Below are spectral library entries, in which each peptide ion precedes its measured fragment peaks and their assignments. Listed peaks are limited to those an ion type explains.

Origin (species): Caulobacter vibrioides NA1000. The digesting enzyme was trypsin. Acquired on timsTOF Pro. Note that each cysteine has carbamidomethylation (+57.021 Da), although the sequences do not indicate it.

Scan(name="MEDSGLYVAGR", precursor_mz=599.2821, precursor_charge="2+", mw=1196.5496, mz=[261.0931, 303.1739, 376.1170, 376.2245, 402.2470, 445.1379, 463.1401, 520.1659, 565.3091, 678.3896, 735.4167, 822.4445, 937.4734, 1066.5143], rel=[12, 29, 6, 4, 20, 10, 4, 10, 92, 12, 39, 73, 100, 31], ann=["b2", "y3", "b3", "int LYV", "y4", "b4-H2O", "b4", "b5", "y5", "y6", "y7", "y8", "y9", "y10"])
Assignment confidence: 99%

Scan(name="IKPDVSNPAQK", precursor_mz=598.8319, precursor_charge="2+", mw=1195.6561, mz=[275.1700, 314.1547, 443.2664, 454.2590, 533.2841, 536.3016, 542.2911, 644.3328, 743.4051, 840.4277, 858.4269, 922.4904, 937.4745, 955.4818, 1196.6617], rel=[2, 1, 3, 3, 2, 2, 5, 11, 11, 1, 10, 1, 2, 100, 44], ann=["y2", "y6-NH3++", "y4", "b4", "y10-H2O++", "b5-NH3", "y10++", "y6", "y7", "y8-H2O", "y8", "b9", "y9-H2O", "y9", "precursor"])
Assignment confidence: 99%

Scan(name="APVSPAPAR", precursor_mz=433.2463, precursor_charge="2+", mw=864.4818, mz=[284.1574, 326.1762, 355.1927, 511.2912, 580.3203, 598.3274, 680.3718, 697.4003, 794.4479], rel=[5, 6, 5, 21, 5, 100, 4, 17, 7], ann=["int PVS", "y3-NH3", "b4", "y5", "y6-H2O", "y6", "y7-NH3", "y7", "y8"])
Assignment confidence: 98%

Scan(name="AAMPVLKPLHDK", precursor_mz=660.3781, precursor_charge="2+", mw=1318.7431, mz=[274.1230, 399.1951, 425.7624, 438.3087, 475.2857, 514.8192, 565.3126, 583.3239, 587.3143, 589.3376, 609.3335, 624.8591, 737.4392, 850.5148, 949.5859, 950.5825, 1046.6328, 1319.7466], rel=[2, 7, 3, 2, 2, 3, 4, 12, 3, 38, 17, 3, 8, 11, 2, 2, 100, 85], ann=["b3", "y3", "y7++", "int PVLK", "y8++", "y9-H2O++", "b6-H2O", "b6", "b11++", "y10++", "y5", "y11++", "y6", "y7", "y8", "y8 13C", "y9", "precursor"])
Assignment confidence: 99%

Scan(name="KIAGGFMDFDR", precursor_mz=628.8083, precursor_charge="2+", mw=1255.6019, mz=[242.1822, 290.1446, 313.2208, 437.2139, 534.2243, 564.7706, 619.7988, 620.2955, 683.2868, 792.4095, 820.4138, 830.3435, 887.3708, 944.3952, 1015.4336, 1128.5023], rel=[12, 13, 9, 16, 6, 6, 6, 19, 4, 2, 6, 11, 5, 42, 100, 17], ann=["b2", "y2", "b3", "y3", "y4-H2O", "y10++", "precursor-H2O++", "precursor-NH3++", "y5", "a8", "b8", "y6", "y7", "y8", "y9", "y10"])
Assignment confidence: 99%